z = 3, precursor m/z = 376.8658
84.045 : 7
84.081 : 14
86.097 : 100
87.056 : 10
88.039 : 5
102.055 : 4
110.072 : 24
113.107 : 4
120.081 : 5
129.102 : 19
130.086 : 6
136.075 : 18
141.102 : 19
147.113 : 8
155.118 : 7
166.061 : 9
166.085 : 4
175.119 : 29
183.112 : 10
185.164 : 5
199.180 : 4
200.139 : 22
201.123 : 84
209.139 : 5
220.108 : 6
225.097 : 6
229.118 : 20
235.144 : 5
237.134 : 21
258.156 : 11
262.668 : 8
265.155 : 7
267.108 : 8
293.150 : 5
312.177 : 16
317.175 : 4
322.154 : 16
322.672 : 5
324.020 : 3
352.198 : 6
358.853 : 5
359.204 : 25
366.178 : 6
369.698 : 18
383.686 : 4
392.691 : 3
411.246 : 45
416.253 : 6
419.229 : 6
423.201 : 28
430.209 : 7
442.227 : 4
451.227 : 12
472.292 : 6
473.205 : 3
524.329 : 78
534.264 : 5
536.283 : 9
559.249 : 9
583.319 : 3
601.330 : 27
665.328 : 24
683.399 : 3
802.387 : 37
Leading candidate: NLVHEITM[Oxidation]R (99%)
Monoisotopic mass: 1127.5757 Da
Precursor error: -0.1 ppm
Matched intensity: 43%
Bond coverage: 7 of 8
Observed mass: 1127.576 Da
Order not shown by the fragments: N1-L2
Matched peaks:
immonium E-H2O	84.045
immonium L/I	86.097
a1	87.056
immonium E	102.055
immonium H	110.072
y1	175.119
a2	200.139
y2-CH4SO	258.156
y2	322.154
y3-CH4SO	359.204
int VHE	366.178
y6-H2O^2	392.691
y7-CH4SO^2	419.229
y3	423.201
y7-H2O^2	442.227
y7^2	451.227
y4	536.283
y5-CH4SO	601.330
y5	665.328
y6	802.387

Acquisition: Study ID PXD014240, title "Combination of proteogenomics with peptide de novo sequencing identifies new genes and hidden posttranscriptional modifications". Species: Sordaria macrospora. The sample: strain: R19027 (wild type); genotype: wild type; genome: PRJNA391581; material: mycelium; time: 7 days; medium: BMM liquid medium; method: trypsin digestion, pH 8. Digestion was done with trypsin.